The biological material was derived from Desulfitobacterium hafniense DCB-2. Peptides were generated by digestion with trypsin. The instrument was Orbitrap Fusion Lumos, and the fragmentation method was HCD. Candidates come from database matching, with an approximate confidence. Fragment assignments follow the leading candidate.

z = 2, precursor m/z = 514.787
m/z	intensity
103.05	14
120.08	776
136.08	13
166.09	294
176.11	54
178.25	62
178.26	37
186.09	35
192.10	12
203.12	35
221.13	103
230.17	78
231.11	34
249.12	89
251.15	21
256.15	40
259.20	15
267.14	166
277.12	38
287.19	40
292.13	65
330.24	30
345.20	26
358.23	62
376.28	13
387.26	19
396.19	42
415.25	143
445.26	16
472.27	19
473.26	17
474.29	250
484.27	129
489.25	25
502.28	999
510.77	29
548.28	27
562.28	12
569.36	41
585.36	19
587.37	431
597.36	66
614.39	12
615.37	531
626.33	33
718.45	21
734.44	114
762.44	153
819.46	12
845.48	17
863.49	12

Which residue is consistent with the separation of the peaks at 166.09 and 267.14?
For a gap of 101.05, the match is threonine (T), with residue mass 101.05.

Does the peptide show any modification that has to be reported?
Yes, it bears a TMT 6/10/11-plex tag on the N-terminus.

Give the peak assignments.
imm F (120.08), y1 (166.09), tag ion (230.17), y2-H2O (249.12), a1 (259.20), y2 (267.14), b1 (287.19), a2 (330.24), b2 (358.23), a3 (387.26), y3-H2O (396.19), b3 (415.25), a4 (474.29), b4-H2O (484.27), b4 (502.28), a5 (587.37), b5-H2O (597.36), b5 (615.37), a6 (734.44), b6 (762.44), b7-H2O (845.48), b7 (863.49)

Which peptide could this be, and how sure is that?
(+229.16)-GAGSIFTF, near certain

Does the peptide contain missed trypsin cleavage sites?
No missed cleavages.

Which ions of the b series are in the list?
b1, b2, b3, b4, b5, b6 and b7.